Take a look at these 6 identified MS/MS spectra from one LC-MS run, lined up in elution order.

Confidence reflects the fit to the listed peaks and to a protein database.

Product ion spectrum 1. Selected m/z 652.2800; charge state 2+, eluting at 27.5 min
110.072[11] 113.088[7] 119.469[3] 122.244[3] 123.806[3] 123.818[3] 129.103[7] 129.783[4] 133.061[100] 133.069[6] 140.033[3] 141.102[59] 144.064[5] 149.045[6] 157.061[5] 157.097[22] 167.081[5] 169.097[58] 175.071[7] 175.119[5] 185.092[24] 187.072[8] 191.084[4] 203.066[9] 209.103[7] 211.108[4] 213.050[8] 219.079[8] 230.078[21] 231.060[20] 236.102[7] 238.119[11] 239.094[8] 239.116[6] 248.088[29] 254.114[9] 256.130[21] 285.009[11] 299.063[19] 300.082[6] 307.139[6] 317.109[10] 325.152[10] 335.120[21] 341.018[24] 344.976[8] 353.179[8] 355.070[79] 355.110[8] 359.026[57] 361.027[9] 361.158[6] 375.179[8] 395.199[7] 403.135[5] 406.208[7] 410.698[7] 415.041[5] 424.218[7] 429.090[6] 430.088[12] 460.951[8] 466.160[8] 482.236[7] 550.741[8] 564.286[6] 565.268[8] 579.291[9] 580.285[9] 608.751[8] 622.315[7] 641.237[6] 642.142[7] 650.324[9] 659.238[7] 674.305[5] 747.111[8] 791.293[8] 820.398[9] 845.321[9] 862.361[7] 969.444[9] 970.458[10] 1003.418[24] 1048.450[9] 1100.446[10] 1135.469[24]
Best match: APSSVAHTSMSDN
Reliability: almost certain, 99%
Mods: none | Error: -4.3 ppm | Matched intensity: 50%
What each peak is: {"110.072": "imm(H)", "133.061": "y1", "141.102": "a2", "157.061": "internal SS-18", "157.097": "internal PS-28", "167.081": "internal PS-18", "169.097": "b2", "175.071": "internal SS", "185.092": "internal PS", "191.084": "internal SM-28", "203.066": "internal SD", "209.103": "internal AH", "219.079": "internal SM", "230.078": "y2-18", "231.060": "y2-17", "238.119": "b3-18", "248.088": "y2", "256.130": "b3", "317.109": "y3-18", "325.152": "b4-18", "335.120": "y3", "410.698": "b9-18(2+)", "424.218": "b5-18", "466.160": "y4", "579.291": "internal PSSVAH", "650.324": "b7", "791.293": "y7", "820.398": "b9-18", "969.444": "b10", "1135.469": "y11"}

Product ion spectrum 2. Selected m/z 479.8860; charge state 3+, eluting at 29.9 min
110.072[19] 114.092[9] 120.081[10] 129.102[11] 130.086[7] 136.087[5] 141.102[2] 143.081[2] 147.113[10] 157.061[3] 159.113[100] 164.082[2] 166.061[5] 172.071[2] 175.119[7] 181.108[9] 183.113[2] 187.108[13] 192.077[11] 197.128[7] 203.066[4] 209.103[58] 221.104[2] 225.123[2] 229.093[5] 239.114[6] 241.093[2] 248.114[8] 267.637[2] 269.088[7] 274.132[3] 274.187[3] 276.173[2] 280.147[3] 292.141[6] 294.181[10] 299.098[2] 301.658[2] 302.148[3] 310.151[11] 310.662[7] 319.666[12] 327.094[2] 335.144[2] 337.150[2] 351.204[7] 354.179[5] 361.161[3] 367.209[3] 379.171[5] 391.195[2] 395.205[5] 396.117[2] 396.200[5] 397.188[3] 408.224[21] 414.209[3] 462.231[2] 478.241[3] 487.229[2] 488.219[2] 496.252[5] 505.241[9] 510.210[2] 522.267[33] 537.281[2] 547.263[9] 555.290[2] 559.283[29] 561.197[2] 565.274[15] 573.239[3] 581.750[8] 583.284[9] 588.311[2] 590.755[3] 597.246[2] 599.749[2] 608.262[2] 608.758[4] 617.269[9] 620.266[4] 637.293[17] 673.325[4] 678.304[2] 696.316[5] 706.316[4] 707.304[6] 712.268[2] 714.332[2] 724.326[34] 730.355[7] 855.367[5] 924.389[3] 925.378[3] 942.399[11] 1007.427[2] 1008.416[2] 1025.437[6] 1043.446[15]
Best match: SVAHTSMSDNGGFK
Reliability: almost certain, 99%
Mods: none | Error: +0.5 ppm | Matched intensity: 70%
What each peak is: {"110.072": "imm(H)", "120.081": "imm(F)", "129.102": "y1-18", "130.086": "y1-17", "147.113": "y1", "159.113": "a2", "172.071": "internal NG", "181.108": "internal AH-28", "187.108": "b2", "203.066": "internal SD", "209.103": "internal AH", "221.104": "internal HT-18", "229.093": "internal NGG", "239.114": "internal HT", "276.173": "y2-18", "292.141": "internal AHT-18", "294.181": "y2", "310.151": "internal AHT", "351.204": "y3", "367.209": "a4", "391.195": "y4-17", "395.205": "b4", "408.224": "y4", "478.241": "b5-18", "496.252": "b5", "505.241": "y5-17", "522.267": "y5", "555.290": "a6", "565.274": "b6-18", "581.750": "y11-18(2+)", "583.284": "b6", "590.755": "y11(2+)", "617.269": "y12-18(2+)", "620.266": "y6-17", "637.293": "y6", "696.316": "b7-18", "706.316": "y7-18", "707.304": "y7-17", "724.326": "y7", "855.367": "y8", "924.389": "y9-18", "925.378": "y9-17", "942.399": "y9", "1025.437": "y10-18", "1043.446": "y10"}

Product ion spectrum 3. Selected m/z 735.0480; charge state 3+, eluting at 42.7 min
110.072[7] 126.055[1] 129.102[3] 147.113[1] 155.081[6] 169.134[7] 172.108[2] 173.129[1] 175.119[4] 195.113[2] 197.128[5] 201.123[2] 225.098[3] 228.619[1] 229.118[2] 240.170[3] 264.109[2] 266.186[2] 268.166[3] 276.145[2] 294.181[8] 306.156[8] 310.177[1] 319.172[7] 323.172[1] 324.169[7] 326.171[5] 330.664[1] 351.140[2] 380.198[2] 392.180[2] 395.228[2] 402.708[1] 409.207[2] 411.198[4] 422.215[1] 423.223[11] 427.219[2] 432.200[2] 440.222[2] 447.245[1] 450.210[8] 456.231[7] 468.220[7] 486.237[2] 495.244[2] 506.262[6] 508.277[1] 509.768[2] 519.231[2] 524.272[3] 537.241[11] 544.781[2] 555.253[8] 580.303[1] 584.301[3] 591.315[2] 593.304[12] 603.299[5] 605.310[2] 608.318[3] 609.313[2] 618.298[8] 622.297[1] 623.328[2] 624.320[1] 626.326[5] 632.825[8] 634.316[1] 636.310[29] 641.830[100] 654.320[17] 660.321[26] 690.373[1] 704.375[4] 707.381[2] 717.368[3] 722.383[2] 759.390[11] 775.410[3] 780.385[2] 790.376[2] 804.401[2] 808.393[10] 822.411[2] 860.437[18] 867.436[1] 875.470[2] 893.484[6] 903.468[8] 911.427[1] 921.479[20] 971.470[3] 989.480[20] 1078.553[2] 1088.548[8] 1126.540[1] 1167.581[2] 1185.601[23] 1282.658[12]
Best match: SVHSGSVPGLPPVETVGFHGSR
Reliability: almost certain, 99%
Mods: none | Error: +1.8 ppm | Matched intensity: 84%
What each peak is: {"110.072": "imm(H)", "155.081": "internal PG", "169.134": "internal VP-28", "173.129": "internal TV-28", "175.119": "y1", "195.113": "internal PP", "197.128": "internal VP", "201.123": "internal TV", "225.098": "internal HS", "228.619": "y4(2+)", "229.118": "internal VE", "268.166": "internal PGL", "294.181": "internal PPV", "306.156": "b3-18", "319.172": "y3", "324.169": "b3", "326.171": "internal PVE", "330.664": "y6(2+)", "380.198": "y7(2+)", "411.198": "b4", "423.223": "internal PPVE", "427.219": "internal PVET", "440.222": "a5", "450.210": "b5-18", "456.231": "y4", "468.220": "b5", "486.237": "y9-18(2+)", "495.244": "y9(2+)", "509.768": "b11(2+)", "524.272": "internal PPVET", "537.241": "b6-18", "544.781": "y10(2+)", "555.253": "b6", "584.301": "y11-18(2+)", "593.304": "y11(2+)", "603.299": "y5", "626.326": "a7", "632.825": "y12-18(2+)", "636.310": "b7-18", "641.830": "y12(2+)", "654.320": "b7", "660.321": "y6", "759.390": "y7", "775.410": "y15(2+)", "808.393": "b9", "860.437": "y8", "893.484": "a10", "903.468": "b10-18", "921.479": "b10", "971.470": "y9-18", "989.480": "y9", "1088.548": "y10", "1167.581": "y11-18", "1185.601": "y11", "1282.658": "y12"}

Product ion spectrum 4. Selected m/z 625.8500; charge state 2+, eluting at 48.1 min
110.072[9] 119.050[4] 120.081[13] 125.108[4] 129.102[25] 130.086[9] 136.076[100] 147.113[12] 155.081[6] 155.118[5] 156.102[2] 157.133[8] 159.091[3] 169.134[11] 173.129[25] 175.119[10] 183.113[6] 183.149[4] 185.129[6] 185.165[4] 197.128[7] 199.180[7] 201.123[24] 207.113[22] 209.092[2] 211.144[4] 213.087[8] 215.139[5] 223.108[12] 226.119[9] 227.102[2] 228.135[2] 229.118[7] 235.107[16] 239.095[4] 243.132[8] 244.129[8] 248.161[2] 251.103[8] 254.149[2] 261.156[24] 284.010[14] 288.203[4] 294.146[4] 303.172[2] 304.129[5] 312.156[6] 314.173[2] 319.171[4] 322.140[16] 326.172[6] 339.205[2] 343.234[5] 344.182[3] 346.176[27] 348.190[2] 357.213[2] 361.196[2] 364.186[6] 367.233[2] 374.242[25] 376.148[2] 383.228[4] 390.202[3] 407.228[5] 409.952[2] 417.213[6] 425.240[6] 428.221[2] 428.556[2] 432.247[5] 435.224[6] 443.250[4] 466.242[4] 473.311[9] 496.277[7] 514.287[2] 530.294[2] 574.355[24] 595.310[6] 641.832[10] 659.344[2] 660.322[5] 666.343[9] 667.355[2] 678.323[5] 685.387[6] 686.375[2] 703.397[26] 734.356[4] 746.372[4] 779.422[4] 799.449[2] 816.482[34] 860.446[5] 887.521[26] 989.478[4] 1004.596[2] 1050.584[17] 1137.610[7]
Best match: LSYALETVLNK
Reliability: highly likely, 90%
Mods: none | Error: -5.1 ppm | Matched intensity: 68%
What each peak is: {"129.102": "y1-18", "130.086": "y1-17", "136.076": "imm(Y)", "147.113": "y1", "157.133": "internal AL-28", "173.129": "a2", "183.113": "b2-18", "185.129": "internal AL", "201.123": "b2", "207.113": "internal YA-28", "215.139": "internal LE-28", "223.108": "internal SY-28", "228.135": "internal LN", "235.107": "internal YA", "243.132": "internal LE", "244.129": "y2-17", "251.103": "internal SY", "261.156": "y2", "304.129": "internal SYA-18", "314.173": "internal ALE", "322.140": "internal SYA", "326.172": "internal LET-18", "344.182": "internal LET", "346.176": "b3-18", "348.190": "internal YAL", "357.213": "y3-17", "364.186": "b3", "374.242": "y3", "407.228": "a4", "417.213": "b4-18", "435.224": "b4", "443.250": "internal LETV", "473.311": "y4", "530.294": "b5-18", "574.355": "y5", "659.344": "b6-18", "685.387": "y6-18", "686.375": "y6-17", "703.397": "y6", "799.449": "y7-17", "816.482": "y7", "887.521": "y8", "1050.584": "y9", "1137.610": "y10"}

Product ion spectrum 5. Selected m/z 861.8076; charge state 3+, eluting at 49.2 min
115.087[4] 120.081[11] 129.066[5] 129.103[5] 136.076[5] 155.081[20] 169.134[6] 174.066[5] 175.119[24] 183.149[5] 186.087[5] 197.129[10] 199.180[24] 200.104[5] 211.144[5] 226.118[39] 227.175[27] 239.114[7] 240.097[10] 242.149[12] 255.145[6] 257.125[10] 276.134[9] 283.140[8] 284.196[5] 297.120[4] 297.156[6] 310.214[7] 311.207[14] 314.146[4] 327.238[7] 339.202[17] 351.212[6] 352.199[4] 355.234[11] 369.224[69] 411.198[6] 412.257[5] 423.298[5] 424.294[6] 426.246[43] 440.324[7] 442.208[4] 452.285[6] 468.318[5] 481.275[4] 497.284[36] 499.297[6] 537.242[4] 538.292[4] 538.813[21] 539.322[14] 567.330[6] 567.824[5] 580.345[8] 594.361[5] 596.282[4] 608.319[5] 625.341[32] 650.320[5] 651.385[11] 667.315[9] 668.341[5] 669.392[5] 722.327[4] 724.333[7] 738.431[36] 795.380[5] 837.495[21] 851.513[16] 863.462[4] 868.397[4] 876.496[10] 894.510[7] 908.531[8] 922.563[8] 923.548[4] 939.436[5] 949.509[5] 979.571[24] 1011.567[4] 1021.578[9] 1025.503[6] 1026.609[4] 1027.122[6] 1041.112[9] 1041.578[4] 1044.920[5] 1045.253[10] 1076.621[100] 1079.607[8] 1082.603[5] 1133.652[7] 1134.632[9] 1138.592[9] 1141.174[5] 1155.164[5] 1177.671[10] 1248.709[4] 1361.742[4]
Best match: LLLGAGSGPGAGQQQATPGALLQAGPPR
Reliability: almost certain, 99%
Mods: none | Error: +3.1 ppm | Matched intensity: 65%
What each peak is: {"129.066": "internal GA", "155.081": "internal GP", "175.119": "y1", "186.087": "internal GQ", "199.180": "a2", "200.104": "internal QA", "226.118": "internal PGA", "227.175": "b2", "242.149": "internal LQ", "255.145": "y2-17", "257.125": "internal QQ", "283.140": "internal GPGA", "284.196": "internal LLG", "314.146": "internal GQQ", "339.202": "internal PGAL", "351.212": "y3-18", "352.199": "y3-17", "355.234": "internal LLQ", "369.224": "y3", "411.198": "internal PGAGQ", "426.246": "y4", "440.324": "a5", "442.208": "internal GQQQ", "452.285": "internal PGALL", "468.318": "b5", "497.284": "y5", "538.813": "y11(2+)", "580.345": "internal PGALLQ", "594.361": "b7-18", "608.319": "y6-17", "625.341": "y6", "651.385": "b8-18", "669.392": "b8", "738.431": "y7", "851.513": "y8", "876.496": "b11-18", "894.510": "b11", "949.509": "y20-17(2+)", "979.571": "y10", "1076.621": "y11", "1177.671": "y12", "1248.709": "y13"}

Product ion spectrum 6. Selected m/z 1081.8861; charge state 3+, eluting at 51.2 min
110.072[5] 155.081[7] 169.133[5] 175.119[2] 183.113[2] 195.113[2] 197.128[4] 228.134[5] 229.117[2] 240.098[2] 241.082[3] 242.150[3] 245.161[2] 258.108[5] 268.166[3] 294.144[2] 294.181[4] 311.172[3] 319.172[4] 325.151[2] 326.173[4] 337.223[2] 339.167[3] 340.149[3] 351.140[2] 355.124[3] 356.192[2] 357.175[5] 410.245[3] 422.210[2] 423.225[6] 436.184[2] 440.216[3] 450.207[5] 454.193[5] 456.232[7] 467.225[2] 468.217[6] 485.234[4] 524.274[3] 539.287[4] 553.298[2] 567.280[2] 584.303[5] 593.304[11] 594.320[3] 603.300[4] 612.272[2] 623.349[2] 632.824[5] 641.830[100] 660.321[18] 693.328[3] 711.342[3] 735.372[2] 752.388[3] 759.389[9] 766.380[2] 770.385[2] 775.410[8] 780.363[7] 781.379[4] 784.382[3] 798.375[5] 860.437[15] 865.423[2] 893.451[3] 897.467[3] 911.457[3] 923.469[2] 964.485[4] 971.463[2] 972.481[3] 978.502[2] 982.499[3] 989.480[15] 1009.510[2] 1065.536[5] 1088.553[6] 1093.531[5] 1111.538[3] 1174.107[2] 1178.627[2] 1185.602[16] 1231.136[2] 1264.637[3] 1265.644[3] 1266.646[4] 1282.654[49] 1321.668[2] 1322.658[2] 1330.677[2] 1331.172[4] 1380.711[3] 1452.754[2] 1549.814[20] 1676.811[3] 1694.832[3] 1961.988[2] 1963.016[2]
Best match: GGLQEVEALSGSVHSGSVPGLPPVETVGFHGSR
Reliability: almost certain, 99%
Mods: none | Error: +1.4 ppm | Matched intensity: 75%
What each peak is: {"110.072": "imm(H)", "155.081": "internal PG", "169.133": "internal VP-28", "175.119": "y1", "195.113": "internal PP", "197.128": "internal VP", "228.134": "b3", "229.117": "internal EV", "240.098": "internal QE-18", "242.150": "internal LQ", "258.108": "internal QE", "268.166": "internal PGL", "294.181": "internal PPV", "319.172": "y3", "326.173": "internal PVE", "339.167": "b4-17", "356.192": "b4", "357.175": "internal QEV", "422.210": "y8-17(2+)", "423.225": "internal PPVE", "456.232": "y4", "467.225": "b5-18", "485.234": "b5", "524.274": "internal PPVET", "567.280": "b6-17", "584.303": "b6", "593.304": "y11(2+)", "603.300": "y5", "632.824": "y12-18(2+)", "641.830": "y12(2+)", "660.321": "y6", "759.389": "y7", "766.380": "b8-18", "775.410": "y15(2+)", "784.382": "b8", "860.437": "y8", "897.467": "b9", "971.463": "y9-18", "989.480": "y9", "1088.553": "y10", "1185.602": "y11", "1264.637": "y12-18", "1265.644": "y12-18+i", "1266.646": "y12-18+2i", "1282.654": "y12", "1321.668": "y27-18(2+)", "1330.677": "y27(2+)", "1331.172": "y27(2+)+i", "1452.754": "y14", "1549.814": "y15", "1676.811": "b18-18", "1694.832": "b18", "1961.988": "b21"}

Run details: Taxon: Homo sapiens. Fragmented using HCD.